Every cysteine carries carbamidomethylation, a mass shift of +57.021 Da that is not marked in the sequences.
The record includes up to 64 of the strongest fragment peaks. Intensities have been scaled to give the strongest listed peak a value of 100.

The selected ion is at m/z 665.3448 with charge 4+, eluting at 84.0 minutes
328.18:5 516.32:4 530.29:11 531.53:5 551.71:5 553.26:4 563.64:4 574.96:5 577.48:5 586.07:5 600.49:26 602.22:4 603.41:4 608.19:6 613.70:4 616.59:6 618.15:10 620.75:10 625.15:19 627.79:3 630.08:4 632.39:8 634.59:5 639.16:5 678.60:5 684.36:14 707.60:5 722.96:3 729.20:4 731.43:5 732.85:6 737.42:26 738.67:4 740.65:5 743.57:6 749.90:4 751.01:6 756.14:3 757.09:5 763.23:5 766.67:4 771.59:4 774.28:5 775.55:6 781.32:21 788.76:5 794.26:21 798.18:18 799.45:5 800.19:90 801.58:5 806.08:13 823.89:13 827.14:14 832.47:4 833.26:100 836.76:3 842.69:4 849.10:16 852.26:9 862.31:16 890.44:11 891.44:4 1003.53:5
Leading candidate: DLRNKELSITKPLTPDNICMGVGS (very likely, 90%)
PTMs: only the fixed ones
Formula: C112H192N32O38S2
Precursor mass error: -0.6 ppm
Explained intensity: 32%
Cleavages seen: 3 of 23
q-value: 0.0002
Marked peaks: b19^3 = 737.42; b21^3 = 800.19; b22^3 = 833.26

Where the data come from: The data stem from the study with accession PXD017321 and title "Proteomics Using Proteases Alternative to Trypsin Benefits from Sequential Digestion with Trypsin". Sample source (organism): Schizosaccharomyces pombe OY26. Sample conditions: strain: oy26; material: whole cell lysate; extract: in-gel digest with AspN. Enzymatic digestion was performed using Asp-N. The mass spectrometer used was LTQ Orbitrap Elite, with CID as the fragmentation method. Fragment tolerance: 0.5 m/z.